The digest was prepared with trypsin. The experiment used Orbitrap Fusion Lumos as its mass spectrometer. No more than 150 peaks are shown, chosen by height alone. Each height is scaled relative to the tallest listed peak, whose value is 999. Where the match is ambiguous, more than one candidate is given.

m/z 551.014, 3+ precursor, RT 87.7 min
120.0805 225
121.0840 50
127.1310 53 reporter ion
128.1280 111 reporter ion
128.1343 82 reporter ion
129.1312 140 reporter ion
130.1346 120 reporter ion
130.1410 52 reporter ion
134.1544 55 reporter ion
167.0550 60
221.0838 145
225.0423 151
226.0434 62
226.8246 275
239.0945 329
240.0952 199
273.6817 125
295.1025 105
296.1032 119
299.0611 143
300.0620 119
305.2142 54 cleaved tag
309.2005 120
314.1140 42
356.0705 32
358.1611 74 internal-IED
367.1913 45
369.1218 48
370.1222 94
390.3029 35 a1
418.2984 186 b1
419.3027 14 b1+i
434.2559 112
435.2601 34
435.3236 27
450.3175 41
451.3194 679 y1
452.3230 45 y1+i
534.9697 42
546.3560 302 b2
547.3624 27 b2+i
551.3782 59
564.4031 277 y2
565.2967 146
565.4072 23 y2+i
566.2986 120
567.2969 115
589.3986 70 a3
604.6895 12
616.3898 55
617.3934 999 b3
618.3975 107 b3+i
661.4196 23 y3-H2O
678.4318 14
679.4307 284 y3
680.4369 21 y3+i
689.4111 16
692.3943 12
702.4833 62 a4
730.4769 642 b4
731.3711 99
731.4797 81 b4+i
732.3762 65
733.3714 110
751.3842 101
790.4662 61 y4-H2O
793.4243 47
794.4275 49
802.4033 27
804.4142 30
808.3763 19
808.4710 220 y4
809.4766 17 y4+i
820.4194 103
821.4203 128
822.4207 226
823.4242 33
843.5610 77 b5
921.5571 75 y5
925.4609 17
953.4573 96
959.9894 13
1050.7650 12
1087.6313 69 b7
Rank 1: (tmtpro)-IQAIIEDIK(tmtpro)
ID confidence: 0.99
Modifications: a TMTpro tag on the N-terminus and a TMTpro tag on K9; Chemical formula: C63[13C]14H133N13[15N]4O21; Explained intensity: 54%; Bonds covered: 8 of 8; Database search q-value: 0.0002; Measured neutral mass: 1650.020 Da